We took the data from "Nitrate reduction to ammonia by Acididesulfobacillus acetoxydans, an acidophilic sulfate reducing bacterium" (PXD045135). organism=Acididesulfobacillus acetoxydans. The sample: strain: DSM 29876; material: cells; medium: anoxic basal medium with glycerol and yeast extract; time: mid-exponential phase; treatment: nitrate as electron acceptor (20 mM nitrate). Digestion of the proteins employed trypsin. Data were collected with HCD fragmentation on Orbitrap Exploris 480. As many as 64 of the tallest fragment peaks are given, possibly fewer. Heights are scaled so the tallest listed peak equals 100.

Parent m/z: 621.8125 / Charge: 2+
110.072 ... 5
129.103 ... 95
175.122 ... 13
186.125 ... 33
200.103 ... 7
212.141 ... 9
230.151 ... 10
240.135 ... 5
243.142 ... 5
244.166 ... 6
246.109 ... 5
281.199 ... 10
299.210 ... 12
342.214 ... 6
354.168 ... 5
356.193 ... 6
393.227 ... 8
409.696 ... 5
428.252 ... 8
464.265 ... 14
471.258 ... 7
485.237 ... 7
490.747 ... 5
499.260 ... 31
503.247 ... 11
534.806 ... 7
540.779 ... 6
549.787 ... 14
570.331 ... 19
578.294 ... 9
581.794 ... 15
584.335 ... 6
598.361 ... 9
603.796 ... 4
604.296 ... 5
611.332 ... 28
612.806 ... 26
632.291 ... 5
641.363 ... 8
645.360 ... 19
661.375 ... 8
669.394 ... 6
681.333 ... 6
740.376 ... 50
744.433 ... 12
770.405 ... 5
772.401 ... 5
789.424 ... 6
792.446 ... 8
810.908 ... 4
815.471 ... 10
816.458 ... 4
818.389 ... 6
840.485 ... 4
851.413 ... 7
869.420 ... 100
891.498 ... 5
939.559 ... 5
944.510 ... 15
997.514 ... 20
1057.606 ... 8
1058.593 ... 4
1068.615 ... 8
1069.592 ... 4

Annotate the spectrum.
175.122	y1
212.141	int. TK-18
230.151	int. TK
246.109	b3
356.193	b4-18
393.227	y3
464.265	y4
485.237	b5-18
490.747	y8-17^2+
499.260	y8^2+
503.247	b5
540.779	y9-18^2+
549.787	y9^2+
578.294	y10^2+
604.296	a6
611.332	y5
612.806	prec-18^2+
632.291	b6
740.376	y6
851.413	y7-18
869.420	y7
997.514	y8

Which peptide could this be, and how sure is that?
- SGTKEEFAFAR (0.99)
Probably co-isolated: GKIEAVGGKVEVG/2 at m/z 621.86, with b2 186.125, b3 299.210, b4 428.252, b6 598.361, y7 645.360, y8 744.433, y9 815.471, y10 944.510, b11 1068.615